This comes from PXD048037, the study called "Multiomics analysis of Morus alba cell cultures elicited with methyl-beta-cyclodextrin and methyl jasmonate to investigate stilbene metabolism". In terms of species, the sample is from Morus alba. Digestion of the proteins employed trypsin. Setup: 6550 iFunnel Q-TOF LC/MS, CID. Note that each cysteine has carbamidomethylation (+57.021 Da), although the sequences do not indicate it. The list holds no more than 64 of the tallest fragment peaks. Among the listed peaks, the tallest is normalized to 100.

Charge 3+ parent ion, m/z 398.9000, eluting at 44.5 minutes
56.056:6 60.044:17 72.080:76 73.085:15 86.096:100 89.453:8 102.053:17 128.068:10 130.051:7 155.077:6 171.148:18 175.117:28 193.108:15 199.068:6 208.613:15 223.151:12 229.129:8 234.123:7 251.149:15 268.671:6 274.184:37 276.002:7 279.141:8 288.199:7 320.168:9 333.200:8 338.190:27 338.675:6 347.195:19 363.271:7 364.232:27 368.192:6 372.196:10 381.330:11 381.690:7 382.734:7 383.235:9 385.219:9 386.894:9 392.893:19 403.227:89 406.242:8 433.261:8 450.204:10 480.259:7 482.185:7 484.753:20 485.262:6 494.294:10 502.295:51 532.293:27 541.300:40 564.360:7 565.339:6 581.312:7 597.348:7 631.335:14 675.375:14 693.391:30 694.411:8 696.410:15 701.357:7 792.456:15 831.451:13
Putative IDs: {"ILHISEVEVR": "very strong, 99%"}
Mass error: +1.1 ppm | Bond coverage: 8 of 9 | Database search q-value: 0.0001 | Order not shown by the fragments: I4-S5
Explained peaks: y1 = 175.117, y2 = 274.184, y3 = 403.227, y4 = 502.295, y5 = 631.335, y7 = 831.451, y8^2 = 484.753, y9^2 = 541.300, b3 = 364.232, b6 = 693.391, b6^2 = 347.195, b7 = 792.456, y3-H2O = 385.219, y4-NH3 = 485.262, y9-H2O^2 = 532.293, b6-H2O = 675.375, b6-H2O^2 = 338.190, precursor-H2O^3 = 392.893, internal LH = 251.149, immonium S = 60.044, immonium V = 72.080, immonium L/I = 86.096, immonium E = 102.053